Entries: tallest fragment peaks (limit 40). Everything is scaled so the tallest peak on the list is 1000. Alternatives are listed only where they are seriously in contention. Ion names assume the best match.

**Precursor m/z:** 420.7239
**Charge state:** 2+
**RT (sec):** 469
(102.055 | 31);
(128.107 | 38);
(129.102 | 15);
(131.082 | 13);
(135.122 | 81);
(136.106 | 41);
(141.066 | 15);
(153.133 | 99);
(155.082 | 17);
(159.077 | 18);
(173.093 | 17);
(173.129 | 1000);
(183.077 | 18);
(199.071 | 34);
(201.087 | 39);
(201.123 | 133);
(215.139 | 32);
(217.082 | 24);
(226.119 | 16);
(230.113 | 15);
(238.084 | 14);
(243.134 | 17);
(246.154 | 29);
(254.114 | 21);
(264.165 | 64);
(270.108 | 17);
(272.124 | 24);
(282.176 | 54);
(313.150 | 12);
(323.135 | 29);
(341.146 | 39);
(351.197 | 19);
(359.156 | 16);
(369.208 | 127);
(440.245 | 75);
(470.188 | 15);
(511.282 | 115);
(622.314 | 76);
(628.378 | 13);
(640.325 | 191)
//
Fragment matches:
153.13,y1
282.18,y2
369.21,y3
440.25,y4
511.28,y5
640.33,y6
201.12,b2
135.12,y1-H2O
136.11,y1-NH3
264.17,y2-H2O
351.20,y3-H2O
622.31,y6-H2O
173.13,a2
131.08,internal AS-CO
141.07,internal AS-H2O
159.08,internal AS
173.09,internal EA-CO
183.08,internal EA-H2O
199.07,internal SE-H2O
201.09,internal EA
215.14,internal LE-CO
217.08,internal SE
230.11,internal AAS
243.13,internal LE
254.11,internal EAA-H2O
272.12,internal EAA
359.16,internal EAAS
102.06,immonium E
Ranked matches:
- SLEAASEK(+6.02) (99%)
Modifications: a heavy SILAC label on K8
Formula: C28[13C]6H59N9O15
Theoretical neutral mass: 839.4332 Da
Precursor error: +0.1 ppm
Share of listed intensity explained: 90%
Backbone bonds with an ion: 6 of 7
Protein's organism: Mus musculus
Order not fixed by the main ion series: S1-L2

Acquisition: Sample organism: Mus musculus. Experimental condition: treatment: germ-free. Peptides were produced with trypsin as the protease. The fragmentation method was HCD.